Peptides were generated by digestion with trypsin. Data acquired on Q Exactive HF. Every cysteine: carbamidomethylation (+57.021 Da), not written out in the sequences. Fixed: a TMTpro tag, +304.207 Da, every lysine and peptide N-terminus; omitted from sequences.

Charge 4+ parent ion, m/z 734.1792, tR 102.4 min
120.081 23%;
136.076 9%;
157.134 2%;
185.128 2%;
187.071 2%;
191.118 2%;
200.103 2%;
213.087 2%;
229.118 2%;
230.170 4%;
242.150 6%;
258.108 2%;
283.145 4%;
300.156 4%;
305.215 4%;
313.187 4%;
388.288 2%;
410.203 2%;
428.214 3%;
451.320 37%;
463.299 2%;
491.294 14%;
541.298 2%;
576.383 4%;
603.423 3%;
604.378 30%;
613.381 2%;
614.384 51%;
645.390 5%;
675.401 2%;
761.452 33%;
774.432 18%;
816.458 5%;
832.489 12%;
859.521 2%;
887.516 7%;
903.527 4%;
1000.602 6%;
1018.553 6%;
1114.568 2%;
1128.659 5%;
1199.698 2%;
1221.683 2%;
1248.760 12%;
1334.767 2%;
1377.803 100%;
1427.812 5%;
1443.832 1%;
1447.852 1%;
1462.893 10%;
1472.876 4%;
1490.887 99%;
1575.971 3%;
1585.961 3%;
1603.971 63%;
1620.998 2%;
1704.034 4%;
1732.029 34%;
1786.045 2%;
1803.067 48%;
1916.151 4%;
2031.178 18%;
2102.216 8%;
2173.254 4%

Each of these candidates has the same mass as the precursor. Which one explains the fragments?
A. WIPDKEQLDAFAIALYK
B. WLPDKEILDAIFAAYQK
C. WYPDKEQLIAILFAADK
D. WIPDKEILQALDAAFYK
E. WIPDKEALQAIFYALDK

The answer is WIPDKEILQALDAAFYK, option D. The b and y ions that match come to 7 for A, 9 for B, 2 for C, 19 for D and 6 for E.

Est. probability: 0.99
Fragment ions: imm. F at 120.081; imm. Y at 136.076; AL-CO internal at 157.134; AL internal at 185.128; DA internal at 187.071; QA internal at 200.103; PD internal at 213.087; LD internal at 229.118; LQ internal at 242.150; DAA internal at 258.108; ALD internal at 300.156; intact tag at 305.215; LQA internal at 313.187; QALD internal at 428.214; y1 at 451.320; a1 at 463.299; b1 at 491.294; a2 at 576.383; b2 at 604.378; y2 at 614.384; PDK internal at 645.390; y3 at 761.452; PDKE internal at 774.432; b4 at 816.458; y4 at 832.489; PDKEI internal at 887.516; y5 at 903.527; PDKEIL internal at 1000.602; y6 at 1018.553; b5 at 1248.760; b6 at 1377.803; a7 at 1462.893; b7-H2O at 1472.876; b7 at 1490.887; a8 at 1575.971; b8-H2O at 1585.961; b8 at 1603.971; a9 at 1704.034; b9 at 1732.029; b10-NH3 at 1786.045; b10 at 1803.067; b11 at 1916.151; b12 at 2031.178; b13 at 2102.216; b14 at 2173.254